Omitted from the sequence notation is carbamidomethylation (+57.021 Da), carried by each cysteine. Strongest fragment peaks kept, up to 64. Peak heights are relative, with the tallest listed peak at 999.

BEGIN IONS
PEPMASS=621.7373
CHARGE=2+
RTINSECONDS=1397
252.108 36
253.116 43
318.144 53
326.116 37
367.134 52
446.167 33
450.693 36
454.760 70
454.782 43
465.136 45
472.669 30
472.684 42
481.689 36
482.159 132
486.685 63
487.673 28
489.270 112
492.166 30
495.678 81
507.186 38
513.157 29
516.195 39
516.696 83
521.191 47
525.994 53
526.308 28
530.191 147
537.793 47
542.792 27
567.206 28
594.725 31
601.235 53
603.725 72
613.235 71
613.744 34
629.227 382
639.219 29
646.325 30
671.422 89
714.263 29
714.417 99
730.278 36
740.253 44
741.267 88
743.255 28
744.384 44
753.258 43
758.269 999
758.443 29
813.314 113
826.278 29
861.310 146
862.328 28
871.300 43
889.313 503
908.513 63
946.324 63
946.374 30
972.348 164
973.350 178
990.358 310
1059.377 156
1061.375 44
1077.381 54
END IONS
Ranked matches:
  HNDDFEMTSF 99%
Mods: none
Elemental formula: C53H71N13O20S
Calculated mass: 1241.4659 Da
Error: -4.7 ppm
Explained intensity: 63%
Bonds covered: 8 of 9
Protein's organism: Homo sapiens
Neutral mass: 1241.460 Da
Cleavage: one end was not made by the enzyme
Residues whose order the peaks leave open: H1-N2
Assigned peaks:
b2: 252.11
y2: 253.12
b3: 367.13
b4-NH3: 465.14
b4: 482.16
int NDDF: 492.17
b8 2+: 495.68
b9-H2O 2+: 530.19
a5: 601.24
b5: 629.23
a6: 730.28
b6-H2O: 740.25
b6: 758.27
a7: 861.31
b7-H2O: 871.30
b7: 889.31
b8-H2O: 972.35
y8-H2O: 973.35
b8: 990.36
b9-H2O: 1059.38
b9: 1077.38

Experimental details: organism=Homo sapiens. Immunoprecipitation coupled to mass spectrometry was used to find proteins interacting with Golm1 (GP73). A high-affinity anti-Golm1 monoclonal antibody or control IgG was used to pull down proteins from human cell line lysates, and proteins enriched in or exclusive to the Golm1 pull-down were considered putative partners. Experimental condition: strain: NCI-H295R; treatment: control IgG pull-down; extract: immunoprecipitation. The peptides come from proteins digested with trypsin. MS used: Bruker Daltonics timsTOF series.